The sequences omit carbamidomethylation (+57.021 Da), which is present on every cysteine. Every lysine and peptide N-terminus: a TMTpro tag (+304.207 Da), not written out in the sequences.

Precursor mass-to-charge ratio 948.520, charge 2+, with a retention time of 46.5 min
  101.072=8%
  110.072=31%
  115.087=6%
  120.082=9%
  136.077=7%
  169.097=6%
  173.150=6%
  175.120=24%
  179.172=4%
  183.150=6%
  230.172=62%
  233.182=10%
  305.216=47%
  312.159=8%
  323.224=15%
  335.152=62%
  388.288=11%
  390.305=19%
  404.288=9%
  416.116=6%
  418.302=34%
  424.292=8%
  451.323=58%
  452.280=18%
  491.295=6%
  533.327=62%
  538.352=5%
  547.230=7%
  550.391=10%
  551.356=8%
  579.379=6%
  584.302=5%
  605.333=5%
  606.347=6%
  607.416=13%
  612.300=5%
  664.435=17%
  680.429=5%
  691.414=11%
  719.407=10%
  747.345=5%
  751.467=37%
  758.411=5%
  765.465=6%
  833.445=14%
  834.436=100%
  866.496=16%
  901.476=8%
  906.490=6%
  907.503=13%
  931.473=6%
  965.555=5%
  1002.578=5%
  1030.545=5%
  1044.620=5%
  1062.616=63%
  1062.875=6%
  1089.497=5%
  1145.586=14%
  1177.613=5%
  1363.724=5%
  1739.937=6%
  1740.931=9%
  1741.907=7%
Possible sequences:
#1 LDWDPVDSGGVK (90%)
PTMs: only the fixed ones
Organism: Mus musculus
Measured neutral mass: 1895.025 Da
Order not shown by the fragments: none
Fragment ions: 305.216: cleaved tag; 312.159: internal-DPV; 390.305: a1; 418.302: b1; 451.323: y1; 533.327: b2; 550.391: y2; 607.416: y3; 664.435: y4; 691.414: a3; 719.407: b3; 751.467: y5; 834.436: b4; 866.496: y6; 965.555: y7; 1062.616: y8; 1145.586: b7; 1363.724: y10

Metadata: The analysed material came from Mus musculus. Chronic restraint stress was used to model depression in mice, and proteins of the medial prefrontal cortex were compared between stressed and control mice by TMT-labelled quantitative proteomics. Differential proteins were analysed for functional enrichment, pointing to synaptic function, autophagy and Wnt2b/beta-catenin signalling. Experimental condition: material: medial prefrontal cortex. Protease: trypsin. Spectra were acquired on Orbitrap Fusion Lumos.